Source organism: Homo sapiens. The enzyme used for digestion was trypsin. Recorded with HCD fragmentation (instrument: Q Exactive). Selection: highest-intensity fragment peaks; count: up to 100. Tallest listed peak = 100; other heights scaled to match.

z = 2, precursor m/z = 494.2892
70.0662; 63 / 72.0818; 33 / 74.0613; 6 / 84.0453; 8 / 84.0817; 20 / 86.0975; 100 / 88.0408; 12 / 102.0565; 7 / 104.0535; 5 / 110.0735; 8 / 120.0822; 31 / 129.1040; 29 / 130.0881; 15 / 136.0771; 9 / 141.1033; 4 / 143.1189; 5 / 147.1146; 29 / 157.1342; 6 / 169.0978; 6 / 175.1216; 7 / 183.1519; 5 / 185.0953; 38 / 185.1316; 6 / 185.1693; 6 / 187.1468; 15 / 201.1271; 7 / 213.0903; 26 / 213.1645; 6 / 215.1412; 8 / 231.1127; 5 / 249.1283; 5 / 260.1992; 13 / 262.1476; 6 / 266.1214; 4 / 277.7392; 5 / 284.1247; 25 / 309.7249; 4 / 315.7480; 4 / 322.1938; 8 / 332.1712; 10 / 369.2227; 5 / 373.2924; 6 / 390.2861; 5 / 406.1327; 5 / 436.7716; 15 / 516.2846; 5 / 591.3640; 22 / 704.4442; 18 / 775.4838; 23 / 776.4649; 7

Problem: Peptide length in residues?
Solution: Peptide length = 9 residues.

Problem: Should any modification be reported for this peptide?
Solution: Negative.

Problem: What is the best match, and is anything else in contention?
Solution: {"DPALSMLIK": "very strong"}

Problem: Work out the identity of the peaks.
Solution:
imm(P)	70.07
imm(K-NH3)	84.08
imm(L/I)	86.10
a1	88.04
imm(M)	104.05
y1-H2O	129.10
y1-NH3	130.09
internal PA-CO	141.10
y1	147.11
internal AL-CO	157.13
internal PA	169.10
a2	185.10
internal AL	185.13
internal LS	201.13
b2	213.09
y2	260.20
b3	284.12
y8^2	436.77
y5	591.36
y6	704.44
y7	775.48

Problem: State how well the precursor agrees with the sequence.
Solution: Theoretical m/z = 494.2808, thus error = +17.0 ppm.

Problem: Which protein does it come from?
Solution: ESF1 homolog (ESF1, Q9H501), residues 825 to 833.

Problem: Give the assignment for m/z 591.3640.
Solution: You are looking at y5 at m/z 591.3640, which corresponds to the last 5 residues (SMLIK), charge 1+.

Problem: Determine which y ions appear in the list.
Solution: y1, y2, y5, y6, y7 and y8.